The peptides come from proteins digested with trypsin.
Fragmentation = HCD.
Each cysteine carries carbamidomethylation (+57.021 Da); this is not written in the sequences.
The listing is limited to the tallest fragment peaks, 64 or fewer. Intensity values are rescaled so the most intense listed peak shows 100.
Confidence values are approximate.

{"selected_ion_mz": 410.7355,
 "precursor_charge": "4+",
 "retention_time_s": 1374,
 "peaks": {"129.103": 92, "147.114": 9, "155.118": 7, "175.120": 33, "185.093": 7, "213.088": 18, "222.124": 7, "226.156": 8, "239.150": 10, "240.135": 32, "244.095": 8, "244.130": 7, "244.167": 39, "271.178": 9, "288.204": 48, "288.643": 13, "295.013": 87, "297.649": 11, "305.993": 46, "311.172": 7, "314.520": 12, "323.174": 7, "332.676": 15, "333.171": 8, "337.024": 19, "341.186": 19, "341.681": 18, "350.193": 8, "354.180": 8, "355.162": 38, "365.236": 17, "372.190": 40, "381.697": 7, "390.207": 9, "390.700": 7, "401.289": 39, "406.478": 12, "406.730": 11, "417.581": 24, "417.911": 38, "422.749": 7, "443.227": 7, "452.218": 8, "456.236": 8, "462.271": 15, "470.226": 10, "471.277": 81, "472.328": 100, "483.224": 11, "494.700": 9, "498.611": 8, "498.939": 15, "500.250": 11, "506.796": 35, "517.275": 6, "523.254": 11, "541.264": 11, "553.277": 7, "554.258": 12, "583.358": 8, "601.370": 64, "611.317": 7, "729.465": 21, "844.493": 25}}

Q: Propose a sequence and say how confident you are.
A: KQDQKAPDKEAILR - 99%

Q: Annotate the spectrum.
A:
175.120: y1
185.093: internal PD-CO
213.088: internal PD
239.150: b2-H2O
240.135: b2-NH3
244.095: internal QD
244.130: internal DK
271.178: y2-NH3
288.204: y2
314.520: y8+++
341.186: b6-H2O++
341.681: b6-NH3++
350.193: b6++
354.180: b3-H2O
355.162: b3-NH3
365.236: y6++
372.190: b3
390.207: b10+++
401.289: y3
406.478: prec-NH3++++
406.730: prec-NH3++++ isotope
422.749: y7++
443.227: internal DQKA
456.236: b8++
462.271: y8-H2O++
470.226: internal PDKE
471.277: y8++
472.328: y4
483.224: b4-NH3
500.250: b4
506.796: y9++
541.264: internal PDKEA
583.358: y5-H2O
601.370: y5
611.317: b5-NH3
729.465: y6
844.493: y7

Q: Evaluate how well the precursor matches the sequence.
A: The theoretical m/z is 410.7336, which gives an error of +4.6 ppm.